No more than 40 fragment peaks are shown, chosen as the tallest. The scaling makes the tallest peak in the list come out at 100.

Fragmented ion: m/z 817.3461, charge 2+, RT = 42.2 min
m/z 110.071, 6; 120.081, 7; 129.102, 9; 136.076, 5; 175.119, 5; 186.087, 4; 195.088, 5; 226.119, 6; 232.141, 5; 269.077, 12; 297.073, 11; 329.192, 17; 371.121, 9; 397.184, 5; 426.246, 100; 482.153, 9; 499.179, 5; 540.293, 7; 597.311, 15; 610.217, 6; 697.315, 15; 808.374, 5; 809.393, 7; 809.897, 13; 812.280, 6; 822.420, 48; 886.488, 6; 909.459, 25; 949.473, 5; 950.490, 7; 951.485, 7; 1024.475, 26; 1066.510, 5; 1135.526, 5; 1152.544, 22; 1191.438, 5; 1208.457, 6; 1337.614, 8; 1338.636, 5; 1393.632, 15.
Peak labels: 175.12 is y1 | 232.14 is y2 | 329.19 is y3 | 426.25 is y4 | 540.29 is y5 | 597.31 is y6 | 822.42 is y8 | 909.46 is y9 | 1024.48 is y10 | 1152.54 is y11 | 1337.61 is y13 | 297.07 is b2 | 482.15 is b4 | 610.22 is b5 | 812.28 is b7 | 1208.46 is b11 | 1135.53 is y11-NH3 | 1191.44 is b11-NH3 | 269.08 is a2 | 186.09 is int GQ | 226.12 is int PQ | 397.18 is int PQGN | 120.08 is imm(F)
Shortlist:
#1 FC[Methylthio]GQQDSPQGNPPGR (0.99)
Mods: methylthio (MMTS) blocking on C2
Calculated monoisotopic mass: 1632.6773 Da
Error: +0.2 ppm
Bond coverage: 11 of 14
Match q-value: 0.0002
Neutral mass: 1632.678 Da
Order not shown by the fragments: F1-C2, G3-Q4, P8-Q9

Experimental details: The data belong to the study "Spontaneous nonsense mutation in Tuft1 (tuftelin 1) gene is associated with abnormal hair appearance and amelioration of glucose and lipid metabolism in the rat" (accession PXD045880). In terms of species, the sample is from Rattus norvegicus. Sample details: strain: BXH6 recombinant inbred; material: liver; genotype: wild type. Digestion: trypsin. Instrument = Orbitrap Exploris 480; fragmentation = HCD.